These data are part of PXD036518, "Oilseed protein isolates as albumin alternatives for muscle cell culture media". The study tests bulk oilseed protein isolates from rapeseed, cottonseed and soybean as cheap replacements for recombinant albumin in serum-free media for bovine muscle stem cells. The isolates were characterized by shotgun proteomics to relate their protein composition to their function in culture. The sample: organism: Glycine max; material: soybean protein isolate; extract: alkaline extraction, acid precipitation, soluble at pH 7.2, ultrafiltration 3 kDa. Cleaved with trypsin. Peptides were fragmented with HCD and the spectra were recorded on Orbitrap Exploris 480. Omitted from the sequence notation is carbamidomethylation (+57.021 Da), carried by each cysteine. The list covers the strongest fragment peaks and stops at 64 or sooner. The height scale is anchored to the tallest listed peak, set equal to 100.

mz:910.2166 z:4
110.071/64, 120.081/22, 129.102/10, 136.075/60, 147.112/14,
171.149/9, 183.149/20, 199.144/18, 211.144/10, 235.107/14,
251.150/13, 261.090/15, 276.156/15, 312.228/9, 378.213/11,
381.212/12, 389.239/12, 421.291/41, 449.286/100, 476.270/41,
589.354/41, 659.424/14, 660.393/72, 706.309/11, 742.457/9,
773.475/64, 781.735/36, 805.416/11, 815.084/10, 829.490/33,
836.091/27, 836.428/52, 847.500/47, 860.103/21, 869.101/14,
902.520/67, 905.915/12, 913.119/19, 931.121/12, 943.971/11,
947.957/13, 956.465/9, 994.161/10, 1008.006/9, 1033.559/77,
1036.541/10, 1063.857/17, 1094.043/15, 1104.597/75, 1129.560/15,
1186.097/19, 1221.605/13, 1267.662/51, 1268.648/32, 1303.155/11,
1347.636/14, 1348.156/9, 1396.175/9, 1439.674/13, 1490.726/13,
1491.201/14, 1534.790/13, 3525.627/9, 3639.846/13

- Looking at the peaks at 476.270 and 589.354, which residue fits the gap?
  Measured gap 113.084 versus residue mass 113.084: a match to leucine or isoleucine (L/I).

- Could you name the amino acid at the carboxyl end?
  K = lysine.

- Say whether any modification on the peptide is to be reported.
  Negative.

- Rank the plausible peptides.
  VVLHPITSPPSEFEHSEKGDALYAMELALSLEK
Probability: 99%

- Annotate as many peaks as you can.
  449.286 b4
1033.559 y9
1104.597 y10
660.393 y6
902.520 y8
110.071 imm(H)
773.475 y7
136.075 imm(Y)
1267.662 y11
847.500 b8
476.270 y4
421.291 a4
589.354 y5
829.490 b8-H2O
120.081 imm(F)
183.149 PI-CO internal
1186.097 b22++
199.144 b2
1063.857 y29+++
276.156 y2
261.090 ME internal
1129.560 b21++
1094.043 b20++
659.424 b6
235.107 YA internal
1347.636 y24++
147.112 y1
869.101 b24+++
251.150 LH internal
931.121 y25+++
389.239 y3
1303.155 b24++
943.971 b17++
129.102 y1-H2O
211.144 PI internal
1008.006 b18++
742.457 b7-H2O
1396.175 y25++
312.228 b3
171.149 a2

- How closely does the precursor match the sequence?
  We calculate m/z 910.2169, so the error is -0.3 ppm.